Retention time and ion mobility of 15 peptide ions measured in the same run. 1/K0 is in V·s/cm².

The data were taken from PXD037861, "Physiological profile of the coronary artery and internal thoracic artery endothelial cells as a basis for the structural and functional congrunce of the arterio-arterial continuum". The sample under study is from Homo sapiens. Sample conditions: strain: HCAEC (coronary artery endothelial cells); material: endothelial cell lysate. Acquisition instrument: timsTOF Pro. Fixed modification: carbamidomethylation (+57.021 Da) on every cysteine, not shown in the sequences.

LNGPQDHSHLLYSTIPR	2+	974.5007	19.4	1.160
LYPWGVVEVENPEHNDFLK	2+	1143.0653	34.2	1.273
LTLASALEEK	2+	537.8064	23.1	0.908
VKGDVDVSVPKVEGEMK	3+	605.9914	17.6	0.953
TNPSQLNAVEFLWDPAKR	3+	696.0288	34.7	0.963
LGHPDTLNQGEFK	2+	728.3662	13.9	1.014
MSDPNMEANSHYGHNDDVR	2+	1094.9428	10.7	1.175
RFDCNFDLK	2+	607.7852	18.0	0.943
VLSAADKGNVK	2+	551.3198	7.2	0.909
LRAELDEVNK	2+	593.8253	11.5	0.929
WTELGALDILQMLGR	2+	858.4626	46.9	1.109
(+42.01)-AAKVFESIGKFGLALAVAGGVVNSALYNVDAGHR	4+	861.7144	47.2	1.108
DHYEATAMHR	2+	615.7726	7.6	0.940
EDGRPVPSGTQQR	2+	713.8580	6.9	0.966
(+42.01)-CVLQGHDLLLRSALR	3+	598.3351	24.3	0.905